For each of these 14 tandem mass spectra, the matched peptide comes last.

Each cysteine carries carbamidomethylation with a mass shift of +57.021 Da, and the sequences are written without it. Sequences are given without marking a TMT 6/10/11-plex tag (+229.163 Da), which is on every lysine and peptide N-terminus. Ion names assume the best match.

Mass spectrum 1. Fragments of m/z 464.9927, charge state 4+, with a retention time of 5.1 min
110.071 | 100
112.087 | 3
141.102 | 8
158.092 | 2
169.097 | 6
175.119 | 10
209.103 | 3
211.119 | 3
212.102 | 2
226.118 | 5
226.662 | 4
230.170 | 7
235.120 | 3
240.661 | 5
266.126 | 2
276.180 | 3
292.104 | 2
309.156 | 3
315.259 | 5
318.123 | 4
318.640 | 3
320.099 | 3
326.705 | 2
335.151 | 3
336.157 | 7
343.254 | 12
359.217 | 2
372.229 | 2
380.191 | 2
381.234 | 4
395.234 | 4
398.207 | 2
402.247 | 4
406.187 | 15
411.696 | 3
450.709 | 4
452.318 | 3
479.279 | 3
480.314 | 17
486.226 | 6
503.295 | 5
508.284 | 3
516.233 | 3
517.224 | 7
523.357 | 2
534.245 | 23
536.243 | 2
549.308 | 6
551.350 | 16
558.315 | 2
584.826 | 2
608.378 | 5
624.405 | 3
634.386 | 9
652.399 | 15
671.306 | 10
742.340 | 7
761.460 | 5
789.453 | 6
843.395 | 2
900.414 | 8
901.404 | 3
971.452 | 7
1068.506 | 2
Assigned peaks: [(110.07, "imm H"), (112.09, "imm R-NH3"), (141.10, "internal PA-CO"), (158.09, "y1-NH3"), (169.10, "internal PA"), (175.12, "y1"), (209.10, "internal HA"), (226.12, "internal PAG"), (230.17, "cleaved tag"), (235.12, "internal HP"), (240.66, "b2 2+"), (266.13, "internal HQ"), (276.18, "b3 2+"), (315.26, "a1"), (318.12, "y2-NH3"), (326.71, "b4 2+"), (335.15, "y2"), (336.16, "y5 2+"), (343.25, "b1"), (395.23, "b5 2+"), (398.21, "internal PAGTA"), (406.19, "y3"), (450.71, "y8 2+"), (452.32, "a2"), (479.28, "b7 2+"), (480.31, "b2"), (486.23, "y9 2+"), (508.28, "b13 3+"), (516.23, "y4-H2O"), (517.22, "y4-NH3"), (523.36, "a3"), (534.25, "y4"), (549.31, "b9-H2O 2+"), (551.35, "b3"), (558.32, "b9 2+"), (584.83, "b10-H2O 2+"), (624.41, "a4"), (634.39, "b4-H2O"), (652.40, "b4"), (671.31, "y5"), (742.34, "y6"), (761.46, "a5"), (789.45, "b5"), (843.40, "y7"), (900.41, "y8"), (971.45, "y9"), (1068.51, "y10")]
Rank 1: LHATHPAGTAHQACR
Conf.: secure, 99%
Could also be: -
Elemental formula: C75[13C]4H126N27[15N]O22S

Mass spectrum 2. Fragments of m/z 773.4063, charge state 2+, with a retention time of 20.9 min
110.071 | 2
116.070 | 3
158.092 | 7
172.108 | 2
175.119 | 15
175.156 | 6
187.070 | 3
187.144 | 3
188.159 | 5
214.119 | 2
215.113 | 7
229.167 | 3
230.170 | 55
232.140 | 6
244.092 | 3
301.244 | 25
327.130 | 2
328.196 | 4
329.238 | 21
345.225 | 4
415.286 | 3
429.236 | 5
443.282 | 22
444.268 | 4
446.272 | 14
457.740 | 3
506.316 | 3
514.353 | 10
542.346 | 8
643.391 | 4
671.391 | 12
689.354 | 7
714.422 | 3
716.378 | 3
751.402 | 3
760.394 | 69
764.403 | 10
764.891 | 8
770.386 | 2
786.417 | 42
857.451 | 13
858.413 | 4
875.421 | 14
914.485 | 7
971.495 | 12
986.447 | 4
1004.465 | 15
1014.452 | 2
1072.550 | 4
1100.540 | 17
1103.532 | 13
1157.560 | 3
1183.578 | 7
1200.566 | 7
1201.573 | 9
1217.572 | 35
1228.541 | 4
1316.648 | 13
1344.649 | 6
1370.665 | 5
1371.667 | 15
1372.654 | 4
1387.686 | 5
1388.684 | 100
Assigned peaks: [(158.09, "y1-NH3"), (175.12, "y1"), (187.07, "internal DA"), (214.12, "internal NV"), (215.11, "y2-NH3"), (230.17, "cleaved tag"), (232.14, "y2"), (244.09, "internal DAG"), (301.24, "a1"), (328.20, "y3-NH3"), (329.24, "b1"), (345.23, "y3"), (415.29, "a2"), (443.28, "b2"), (446.27, "y4"), (514.35, "a3"), (542.35, "b3"), (671.39, "b4"), (689.35, "y7"), (760.39, "y8"), (764.40, "prec-H2O 2+"), (764.89, "prec-NH3 2+"), (786.42, "b5"), (857.45, "b6"), (875.42, "y9"), (914.49, "b7"), (971.50, "b8"), (986.45, "y10-H2O"), (1004.47, "y10"), (1072.55, "a9"), (1100.54, "b9"), (1103.53, "y11"), (1183.58, "b10-H2O"), (1217.57, "y12")]
Rank 1: VNVEDAGGETLGR
Conf.: secure, 99%
Could also be: -
Elemental formula: C61[13C]4H109N18[15N]O24

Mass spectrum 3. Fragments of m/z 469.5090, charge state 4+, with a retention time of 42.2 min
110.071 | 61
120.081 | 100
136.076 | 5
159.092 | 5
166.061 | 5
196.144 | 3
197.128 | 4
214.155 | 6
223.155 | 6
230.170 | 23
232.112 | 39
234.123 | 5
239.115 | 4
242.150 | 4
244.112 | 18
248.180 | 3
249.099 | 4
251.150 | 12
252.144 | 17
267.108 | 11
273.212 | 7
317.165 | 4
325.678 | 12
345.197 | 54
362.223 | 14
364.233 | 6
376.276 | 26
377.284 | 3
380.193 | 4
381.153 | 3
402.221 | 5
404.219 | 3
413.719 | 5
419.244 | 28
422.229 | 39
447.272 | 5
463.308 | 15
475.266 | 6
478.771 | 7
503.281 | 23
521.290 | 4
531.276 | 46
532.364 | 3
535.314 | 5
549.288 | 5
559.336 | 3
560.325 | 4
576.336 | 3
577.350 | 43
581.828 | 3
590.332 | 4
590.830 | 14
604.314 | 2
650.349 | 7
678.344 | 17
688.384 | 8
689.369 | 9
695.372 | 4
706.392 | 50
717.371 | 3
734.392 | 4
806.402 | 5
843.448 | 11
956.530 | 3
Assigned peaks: [(110.07, "imm H"), (120.08, "imm F"), (159.09, "imm W"), (214.16, "internal QL-CO"), (223.16, "y2-H2O 2+"), (230.17, "cleaved tag"), (239.12, "internal HE-CO"), (242.15, "internal QL"), (249.10, "internal HE-H2O"), (251.15, "internal LH"), (267.11, "internal HE"), (345.20, "b1"), (364.23, "internal LLH"), (376.28, "y1"), (380.19, "internal LHE"), (381.15, "internal HEN"), (413.72, "y5-NH3 2+"), (422.23, "y5 2+"), (463.31, "y2"), (478.77, "y6 2+"), (503.28, "a2"), (531.28, "b2"), (535.31, "y7 2+"), (559.34, "y3-H2O"), (560.33, "y3-NH3"), (577.35, "y3"), (590.33, "y8-H2O 2+"), (590.83, "y8-NH3 2+"), (650.35, "a3"), (678.34, "b3"), (688.38, "y4-H2O"), (689.37, "y4-NH3"), (706.39, "y4"), (806.40, "b4"), (843.45, "y5"), (956.53, "y6")]
Rank 1: DWFQLLHENSK
Conf.: secure, 99%
Could also be: -
Elemental formula: C81[13C]8H133N19[15N]2O23

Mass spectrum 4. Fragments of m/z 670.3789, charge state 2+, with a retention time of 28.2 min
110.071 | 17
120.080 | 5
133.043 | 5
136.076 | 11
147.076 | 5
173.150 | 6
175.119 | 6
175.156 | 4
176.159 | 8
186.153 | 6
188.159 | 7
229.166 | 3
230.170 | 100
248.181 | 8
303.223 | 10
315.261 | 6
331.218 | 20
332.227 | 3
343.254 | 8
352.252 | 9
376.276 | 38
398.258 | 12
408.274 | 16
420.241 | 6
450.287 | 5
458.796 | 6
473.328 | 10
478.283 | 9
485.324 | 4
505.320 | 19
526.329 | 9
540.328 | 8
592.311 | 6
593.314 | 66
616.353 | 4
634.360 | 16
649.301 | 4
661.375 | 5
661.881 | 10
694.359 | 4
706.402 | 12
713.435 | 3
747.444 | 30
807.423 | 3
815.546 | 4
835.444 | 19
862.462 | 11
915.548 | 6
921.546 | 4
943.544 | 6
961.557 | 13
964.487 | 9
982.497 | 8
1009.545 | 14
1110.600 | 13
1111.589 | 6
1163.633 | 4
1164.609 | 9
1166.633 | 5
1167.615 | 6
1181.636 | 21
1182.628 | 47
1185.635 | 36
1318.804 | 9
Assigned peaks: [(120.08, "imm F"), (230.17, "cleaved tag"), (303.22, "a1"), (331.22, "b1"), (376.28, "y1"), (450.29, "a2"), (478.28, "b2"), (505.32, "y2"), (593.31, "b3"), (616.35, "y3-H2O"), (634.36, "y3"), (661.38, "prec-H2O 2+"), (706.40, "b4"), (747.44, "y4"), (835.44, "b5"), (862.46, "y5"), (964.49, "b6"), (1009.55, "y6")]
Rank 1: TFDIEEK
Conf.: secure, 98%
Could also be: -
Elemental formula: C55[13C]8H100N10[15N]2O19

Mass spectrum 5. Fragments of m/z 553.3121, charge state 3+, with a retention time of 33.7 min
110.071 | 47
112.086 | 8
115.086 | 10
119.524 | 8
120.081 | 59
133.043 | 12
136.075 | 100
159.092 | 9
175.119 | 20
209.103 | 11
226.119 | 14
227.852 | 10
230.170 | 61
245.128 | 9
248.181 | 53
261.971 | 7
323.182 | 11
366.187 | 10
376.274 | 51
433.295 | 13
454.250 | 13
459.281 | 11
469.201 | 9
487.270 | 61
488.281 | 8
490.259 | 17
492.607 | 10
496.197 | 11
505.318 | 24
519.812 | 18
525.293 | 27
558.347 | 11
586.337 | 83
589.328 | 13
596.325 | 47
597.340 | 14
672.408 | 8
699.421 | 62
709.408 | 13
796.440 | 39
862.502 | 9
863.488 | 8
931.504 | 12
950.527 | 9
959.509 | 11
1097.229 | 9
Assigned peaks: [(110.07, "imm H"), (112.09, "imm R-NH3"), (136.08, "imm Y"), (175.12, "y1"), (209.10, "internal AH"), (230.17, "cleaved tag"), (366.19, "y3-NH3"), (454.25, "y4"), (459.28, "a3"), (487.27, "b3"), (525.29, "y5"), (558.35, "a4"), (586.34, "b4"), (596.33, "y6"), (699.42, "b5"), (709.41, "y7"), (796.44, "y8"), (931.50, "b7-H2O"), (959.51, "y9")]
Rank 1: GAEVLYSLAAAHAR
Conf.: secure, 99%
Could also be: -
Elemental formula: C71[13C]4H121N20[15N]O21

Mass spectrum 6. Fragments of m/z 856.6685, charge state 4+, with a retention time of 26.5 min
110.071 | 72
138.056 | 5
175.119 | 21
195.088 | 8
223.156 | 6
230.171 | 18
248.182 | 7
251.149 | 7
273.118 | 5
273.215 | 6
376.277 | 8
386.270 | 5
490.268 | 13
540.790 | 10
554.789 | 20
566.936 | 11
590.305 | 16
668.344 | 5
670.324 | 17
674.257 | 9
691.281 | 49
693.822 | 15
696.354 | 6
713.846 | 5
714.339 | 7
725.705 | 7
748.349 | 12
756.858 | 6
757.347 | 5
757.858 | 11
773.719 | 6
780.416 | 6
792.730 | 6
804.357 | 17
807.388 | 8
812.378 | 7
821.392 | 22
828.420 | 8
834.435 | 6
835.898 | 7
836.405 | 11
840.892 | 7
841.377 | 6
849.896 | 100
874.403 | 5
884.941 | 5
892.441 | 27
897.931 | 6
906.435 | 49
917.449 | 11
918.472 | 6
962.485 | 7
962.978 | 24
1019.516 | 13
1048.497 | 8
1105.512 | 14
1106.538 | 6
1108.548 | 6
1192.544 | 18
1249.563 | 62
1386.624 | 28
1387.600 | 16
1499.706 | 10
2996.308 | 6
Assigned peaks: [(110.07, "imm H"), (175.12, "y1"), (195.09, "internal HG"), (223.16, "internal LH-CO"), (230.17, "cleaved tag"), (251.15, "internal LH"), (273.12, "y2-NH3"), (386.27, "b1"), (490.27, "b6 2+"), (554.79, "b7 2+"), (566.94, "b13 3+"), (590.31, "b8 2+"), (670.32, "b9 2+"), (674.26, "y6-NH3"), (691.28, "y6"), (693.82, "y13 2+"), (713.85, "b10 2+"), (725.71, "b17 3+"), (748.35, "b11-H2O 2+"), (757.35, "b11 2+"), (773.72, "b19 3+"), (780.42, "b4"), (792.73, "b20 3+"), (804.36, "y7"), (812.38, "b12-H2O 2+"), (821.39, "b12 2+"), (834.44, "b5-NH3"), (836.41, "b21 3+"), (840.89, "b13-H2O 2+"), (841.38, "b13-NH3 2+"), (849.90, "b13 2+"), (897.93, "b14-NH3 2+"), (906.44, "b14 2+"), (917.45, "y8"), (962.49, "b6-NH3"), (962.98, "b15 2+"), (1019.52, "b16 2+"), (1048.50, "y9"), (1105.51, "y10"), (1108.55, "b7"), (1192.54, "y11"), (1249.56, "y12"), (1386.62, "y13"), (1499.71, "y14")]
Rank 1: RHQEAQEACSSQGLILHGSGMLLPCGSDR
Conf.: secure, 99%
Could also be: -
Elemental formula: C137[13C]4H232N45[15N]O47S3

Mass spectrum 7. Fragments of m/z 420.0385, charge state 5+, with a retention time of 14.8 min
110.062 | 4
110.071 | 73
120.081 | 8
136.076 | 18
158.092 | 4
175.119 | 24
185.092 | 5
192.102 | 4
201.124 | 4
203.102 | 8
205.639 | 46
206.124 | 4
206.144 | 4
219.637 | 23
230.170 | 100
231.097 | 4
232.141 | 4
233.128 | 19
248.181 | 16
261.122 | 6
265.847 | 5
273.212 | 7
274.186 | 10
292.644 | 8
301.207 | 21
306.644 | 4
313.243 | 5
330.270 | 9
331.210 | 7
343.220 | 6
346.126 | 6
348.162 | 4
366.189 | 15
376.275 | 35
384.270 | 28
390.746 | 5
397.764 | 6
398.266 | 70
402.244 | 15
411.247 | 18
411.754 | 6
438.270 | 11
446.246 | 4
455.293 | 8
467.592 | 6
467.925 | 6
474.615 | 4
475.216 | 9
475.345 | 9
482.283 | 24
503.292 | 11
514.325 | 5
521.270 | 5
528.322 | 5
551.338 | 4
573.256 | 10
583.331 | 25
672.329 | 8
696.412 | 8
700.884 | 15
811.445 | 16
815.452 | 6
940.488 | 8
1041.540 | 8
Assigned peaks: [(110.07, "imm H"), (136.08, "imm Y"), (158.09, "y1-NH3"), (175.12, "y1"), (203.10, "internal TE-CO"), (206.12, "y3 2+"), (219.64, "b2 2+"), (230.17, "cleaved tag"), (231.10, "internal TE"), (233.13, "y4-NH3 2+"), (261.12, "internal PY"), (265.85, "b3 3+"), (273.21, "a1"), (274.19, "y2"), (301.21, "b1"), (346.13, "internal TED"), (398.27, "b3 2+"), (411.25, "y3"), (438.27, "b2"), (467.59, "b8 3+"), (467.93, "b8 3+ iso1"), (482.28, "y4"), (521.27, "y9 2+"), (528.32, "b5 2+"), (583.33, "y5"), (696.41, "y6"), (700.88, "b8 2+"), (811.45, "y7"), (940.49, "y8"), (1041.54, "y9")]
Rank 1: AHKPYTEDLTAHVR
Conf.: secure, 99%
Could also be: -
Elemental formula: C88[13C]8H152N24[15N]2O26

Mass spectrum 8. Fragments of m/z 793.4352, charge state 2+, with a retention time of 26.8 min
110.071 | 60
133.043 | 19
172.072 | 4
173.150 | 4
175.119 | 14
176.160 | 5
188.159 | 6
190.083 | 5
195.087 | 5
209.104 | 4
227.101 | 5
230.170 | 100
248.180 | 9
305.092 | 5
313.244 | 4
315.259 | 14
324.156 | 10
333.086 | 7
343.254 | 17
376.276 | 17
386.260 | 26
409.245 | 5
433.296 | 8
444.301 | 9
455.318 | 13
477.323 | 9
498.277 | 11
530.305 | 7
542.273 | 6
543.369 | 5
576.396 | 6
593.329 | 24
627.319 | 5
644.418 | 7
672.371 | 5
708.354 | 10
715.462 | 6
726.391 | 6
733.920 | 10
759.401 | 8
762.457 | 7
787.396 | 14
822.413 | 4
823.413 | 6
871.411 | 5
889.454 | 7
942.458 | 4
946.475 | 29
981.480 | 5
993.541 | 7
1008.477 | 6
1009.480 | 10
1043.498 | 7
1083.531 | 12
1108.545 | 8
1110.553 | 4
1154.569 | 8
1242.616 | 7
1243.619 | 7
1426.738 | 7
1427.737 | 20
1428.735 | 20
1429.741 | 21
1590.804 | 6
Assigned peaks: [(133.04, "imm C(cam)"), (230.17, "cleaved tag"), (315.26, "a1"), (343.25, "b1"), (376.28, "y1"), (433.30, "y2"), (444.30, "b2"), (543.37, "b3"), (593.33, "y3"), (644.42, "b4"), (708.35, "y4"), (715.46, "b5"), (871.41, "y5"), (942.46, "y6"), (993.54, "b7"), (1043.50, "y7"), (1243.62, "y9")]
Rank 1: LTVTAYDCGK
Conf.: secure, 99%
Could also be: -
Elemental formula: C64[13C]8H118N14[15N]2O21S

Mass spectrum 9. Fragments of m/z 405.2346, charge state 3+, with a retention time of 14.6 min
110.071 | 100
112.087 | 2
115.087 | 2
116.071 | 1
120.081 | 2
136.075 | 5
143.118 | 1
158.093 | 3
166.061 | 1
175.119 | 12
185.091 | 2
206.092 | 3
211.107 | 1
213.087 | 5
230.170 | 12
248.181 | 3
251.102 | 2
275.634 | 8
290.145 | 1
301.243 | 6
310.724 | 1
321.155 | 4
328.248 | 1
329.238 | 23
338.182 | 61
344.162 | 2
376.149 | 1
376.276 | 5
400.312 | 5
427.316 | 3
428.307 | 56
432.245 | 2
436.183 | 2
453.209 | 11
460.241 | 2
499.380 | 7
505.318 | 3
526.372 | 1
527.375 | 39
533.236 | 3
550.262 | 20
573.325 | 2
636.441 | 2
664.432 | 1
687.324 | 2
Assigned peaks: [(110.07, "imm H"), (112.09, "imm R-NH3"), (136.08, "imm Y"), (158.09, "y1-NH3"), (175.12, "y1"), (185.09, "internal PD-CO"), (213.09, "internal PD"), (230.17, "cleaved tag"), (275.63, "y4 2+"), (301.24, "a1"), (321.16, "y2-NH3"), (329.24, "b1"), (338.18, "y2"), (344.16, "y5 2+"), (376.15, "internal PDY"), (400.31, "a2"), (428.31, "b2"), (436.18, "y3-NH3"), (453.21, "y3"), (499.38, "a3"), (527.38, "b3"), (533.24, "y4-NH3"), (550.26, "y4"), (636.44, "a4"), (664.43, "b4"), (687.32, "y5")]
Rank 1: VVVHPDYR
Conf.: secure, 99%
Could also be: -
Elemental formula: C53[13C]4H89N14[15N]O14

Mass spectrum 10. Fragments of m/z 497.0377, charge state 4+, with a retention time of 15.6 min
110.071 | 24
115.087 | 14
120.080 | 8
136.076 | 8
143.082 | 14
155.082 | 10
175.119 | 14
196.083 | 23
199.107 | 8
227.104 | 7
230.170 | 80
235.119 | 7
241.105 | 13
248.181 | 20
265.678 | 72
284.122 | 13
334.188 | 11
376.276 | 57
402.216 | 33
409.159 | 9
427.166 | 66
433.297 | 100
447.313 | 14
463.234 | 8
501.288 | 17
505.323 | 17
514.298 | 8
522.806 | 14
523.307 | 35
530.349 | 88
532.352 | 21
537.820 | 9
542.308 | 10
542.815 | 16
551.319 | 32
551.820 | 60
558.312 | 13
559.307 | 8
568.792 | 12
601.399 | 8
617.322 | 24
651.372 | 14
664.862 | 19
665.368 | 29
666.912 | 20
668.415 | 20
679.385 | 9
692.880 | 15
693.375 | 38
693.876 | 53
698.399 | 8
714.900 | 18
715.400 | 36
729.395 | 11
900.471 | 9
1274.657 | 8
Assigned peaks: [(230.17, "cleaved tag"), (265.68, "y3 2+"), (284.12, "internal GPE"), (376.28, "y1"), (402.22, "b2"), (433.30, "y2"), (501.29, "b3"), (514.30, "b6-NH3 2+"), (522.81, "b6 2+"), (530.35, "y3"), (542.31, "b7-H2O 2+"), (542.82, "b7-NH3 2+"), (551.32, "b7 2+"), (558.31, "b4"), (692.88, "b10 2+")]
Rank 1: GDVGEKGPEGAPGK
Conf.: secure, 99%
Could also be: -
Elemental formula: C78[13C]12H148N19[15N]3O27

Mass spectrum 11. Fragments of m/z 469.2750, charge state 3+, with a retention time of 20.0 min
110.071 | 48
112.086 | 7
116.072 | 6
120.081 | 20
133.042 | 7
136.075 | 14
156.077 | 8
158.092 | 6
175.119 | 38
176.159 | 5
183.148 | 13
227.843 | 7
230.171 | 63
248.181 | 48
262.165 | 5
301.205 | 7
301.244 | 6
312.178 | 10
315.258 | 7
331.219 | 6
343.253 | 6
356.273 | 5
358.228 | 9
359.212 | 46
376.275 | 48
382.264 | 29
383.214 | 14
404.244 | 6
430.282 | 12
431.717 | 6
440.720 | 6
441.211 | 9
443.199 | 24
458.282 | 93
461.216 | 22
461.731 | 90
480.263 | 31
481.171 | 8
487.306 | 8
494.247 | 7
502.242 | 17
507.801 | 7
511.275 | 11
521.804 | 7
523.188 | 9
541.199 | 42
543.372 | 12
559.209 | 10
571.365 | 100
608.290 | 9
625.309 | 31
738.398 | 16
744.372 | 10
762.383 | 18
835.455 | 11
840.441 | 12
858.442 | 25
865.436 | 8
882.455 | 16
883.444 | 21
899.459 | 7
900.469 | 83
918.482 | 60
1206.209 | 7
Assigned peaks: [(110.07, "imm H"), (112.09, "imm R-NH3"), (158.09, "y1-NH3"), (175.12, "y1"), (230.17, "cleaved tag"), (312.18, "y2"), (331.22, "a1"), (359.21, "b1"), (383.21, "y3"), (430.28, "a2"), (458.28, "b2"), (494.25, "y4-NH3"), (511.28, "y4"), (543.37, "a3"), (571.37, "b3"), (608.29, "y5-NH3"), (625.31, "y5"), (738.40, "y6"), (835.46, "y7")]
Rank 1: EVLPLNQAHR
Conf.: secure, 99%
Could also be: -
Elemental formula: C59[13C]4H105N18[15N]O17

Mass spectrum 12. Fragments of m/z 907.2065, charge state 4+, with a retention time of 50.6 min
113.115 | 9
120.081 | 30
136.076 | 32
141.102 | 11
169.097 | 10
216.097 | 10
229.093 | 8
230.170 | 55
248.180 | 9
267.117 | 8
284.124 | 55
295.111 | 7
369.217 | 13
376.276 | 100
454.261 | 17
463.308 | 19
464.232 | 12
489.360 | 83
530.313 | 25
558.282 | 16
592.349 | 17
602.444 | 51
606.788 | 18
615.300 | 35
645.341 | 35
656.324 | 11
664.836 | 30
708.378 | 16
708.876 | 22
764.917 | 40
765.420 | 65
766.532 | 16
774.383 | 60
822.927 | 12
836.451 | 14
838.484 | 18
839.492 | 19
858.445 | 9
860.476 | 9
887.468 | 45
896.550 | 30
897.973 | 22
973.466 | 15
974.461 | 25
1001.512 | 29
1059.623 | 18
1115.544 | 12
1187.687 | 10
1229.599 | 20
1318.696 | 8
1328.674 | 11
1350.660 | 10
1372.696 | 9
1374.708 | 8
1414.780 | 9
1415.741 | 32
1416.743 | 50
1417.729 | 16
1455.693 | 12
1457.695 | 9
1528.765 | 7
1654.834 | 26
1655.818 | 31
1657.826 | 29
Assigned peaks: [(120.08, "imm F"), (136.08, "imm Y"), (216.10, "internal SQ"), (229.09, "internal NN"), (230.17, "cleaved tag"), (267.12, "internal YM-CO"), (295.11, "internal YM"), (376.28, "y1"), (489.36, "y2"), (530.31, "b3"), (602.44, "y3"), (645.34, "b4"), (774.38, "b5"), (887.47, "b6"), (896.55, "y5"), (1001.51, "b7"), (1115.54, "b8"), (1229.60, "b9"), (1328.67, "b10"), (1417.73, "y23-H2O 2+"), (1457.70, "b11")]
Rank 1: NSVDELNNNVEAVSQTSSSSFQYMYLLK
Conf.: secure, 99%
Could also be: -
Elemental formula: C152[13C]8H251N37[15N]2O54S

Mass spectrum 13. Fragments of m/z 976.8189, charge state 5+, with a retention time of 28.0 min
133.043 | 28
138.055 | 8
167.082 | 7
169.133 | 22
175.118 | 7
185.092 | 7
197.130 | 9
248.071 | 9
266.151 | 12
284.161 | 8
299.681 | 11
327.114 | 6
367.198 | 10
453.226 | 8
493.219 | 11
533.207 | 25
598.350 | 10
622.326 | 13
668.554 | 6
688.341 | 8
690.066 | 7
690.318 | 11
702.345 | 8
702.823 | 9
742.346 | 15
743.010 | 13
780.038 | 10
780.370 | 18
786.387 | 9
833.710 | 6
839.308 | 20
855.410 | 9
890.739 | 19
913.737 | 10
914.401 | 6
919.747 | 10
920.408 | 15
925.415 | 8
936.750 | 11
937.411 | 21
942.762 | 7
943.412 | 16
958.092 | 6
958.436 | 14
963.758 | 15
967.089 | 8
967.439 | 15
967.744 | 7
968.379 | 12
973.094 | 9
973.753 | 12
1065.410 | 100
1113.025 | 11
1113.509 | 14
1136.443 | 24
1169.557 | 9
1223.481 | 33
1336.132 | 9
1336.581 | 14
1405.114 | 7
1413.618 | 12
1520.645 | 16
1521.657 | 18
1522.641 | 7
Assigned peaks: [(133.04, "imm C(cam)"), (167.08, "internal PS-H2O"), (169.13, "internal PV-CO"), (175.12, "y1"), (185.09, "internal PS"), (197.13, "internal PV"), (248.07, "internal SC"), (266.15, "internal PVS-H2O"), (284.16, "internal PVS"), (299.68, "b3 2+"), (453.23, "b5 2+"), (493.22, "y4"), (533.21, "y9 2+"), (598.35, "b3"), (622.33, "b8 2+"), (702.35, "b9 2+"), (742.35, "b16 3+"), (780.04, "b17 3+"), (780.37, "b17 3+ iso1"), (786.39, "b11 2+"), (839.31, "y7"), (890.74, "b20 3+"), (919.75, "b21 3+"), (958.44, "b14-NH3 2+"), (973.09, "b22 3+"), (1065.41, "y9"), (1113.03, "b16 2+"), (1136.44, "y10"), (1169.56, "b17 2+"), (1223.48, "y11"), (1336.58, "y12"), (1520.65, "y14"), (1521.66, "y14 iso1")]
Rank 1: RPDFCPLQCPAHSHYELCGDSCPVSCPSLSAPEGCESACR
Conf.: probable, 90%
Could also be: -
Elemental formula: C197[13C]4H308N59[15N]O68S7

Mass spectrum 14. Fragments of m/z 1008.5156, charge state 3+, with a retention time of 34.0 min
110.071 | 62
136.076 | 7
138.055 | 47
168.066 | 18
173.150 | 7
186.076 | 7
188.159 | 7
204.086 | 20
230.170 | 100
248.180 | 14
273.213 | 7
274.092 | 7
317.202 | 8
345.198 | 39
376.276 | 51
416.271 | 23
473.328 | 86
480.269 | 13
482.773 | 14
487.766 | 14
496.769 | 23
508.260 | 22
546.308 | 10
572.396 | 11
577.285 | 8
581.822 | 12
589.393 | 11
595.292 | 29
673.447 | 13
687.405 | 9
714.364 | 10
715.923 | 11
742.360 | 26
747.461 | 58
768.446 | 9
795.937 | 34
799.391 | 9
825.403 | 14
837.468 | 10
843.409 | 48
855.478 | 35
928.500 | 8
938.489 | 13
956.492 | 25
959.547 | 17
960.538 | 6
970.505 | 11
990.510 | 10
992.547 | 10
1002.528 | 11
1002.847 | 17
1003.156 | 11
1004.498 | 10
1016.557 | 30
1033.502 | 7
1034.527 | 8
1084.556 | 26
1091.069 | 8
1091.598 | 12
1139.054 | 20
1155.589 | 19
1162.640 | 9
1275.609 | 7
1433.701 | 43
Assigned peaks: [(136.08, "imm Y"), (230.17, "cleaved tag"), (317.20, "a1"), (345.20, "b1"), (376.28, "y1"), (480.27, "y7 2+"), (508.26, "b2"), (577.29, "b3-H2O"), (589.39, "y3"), (595.29, "b3"), (687.41, "y9 2+"), (714.36, "a4"), (715.92, "y10 2+"), (742.36, "b4"), (747.46, "y5"), (795.94, "y11 2+"), (825.40, "b5-H2O"), (843.41, "b5"), (928.50, "a6"), (938.49, "b6-H2O"), (956.49, "b6"), (959.55, "y7"), (970.51, "y14 2+"), (1002.53, "prec-H2O 3+"), (1002.85, "prec-NH3 3+"), (1004.50, "b13 2+"), (1016.56, "y8"), (1034.53, "y15 2+"), (1084.56, "b7"), (1091.07, "y16 2+"), (1139.05, "b16 2+"), (1155.59, "b8")]
Rank 1: DYSFTIQAYDCGKGPDGTNVK
Conf.: secure, 99%
Could also be: -
Elemental formula: C125[13C]12H210N29[15N]3O42S

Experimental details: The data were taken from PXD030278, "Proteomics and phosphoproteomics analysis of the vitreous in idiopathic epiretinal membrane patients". This one is from Homo sapiens. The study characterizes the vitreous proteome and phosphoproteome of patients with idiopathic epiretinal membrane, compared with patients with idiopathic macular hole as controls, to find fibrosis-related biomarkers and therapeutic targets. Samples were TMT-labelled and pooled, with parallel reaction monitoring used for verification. Vitreous lysed with protease and phosphatase inhibitors, acetone-precipitated, trypsin-digested, TMT-labelled, high-pH RP fractionated into 9 fractions, IMAC phosphopeptide enrichment; nanoLC-MS/MS on Orbitrap Exploris 480 with FAIMS, DDA HCD. Conditions of this sample: material: vitreous humor. Proteolysis: trypsin. For these measurements the instrument was Orbitrap Exploris 480 and fragmentation was done by HCD.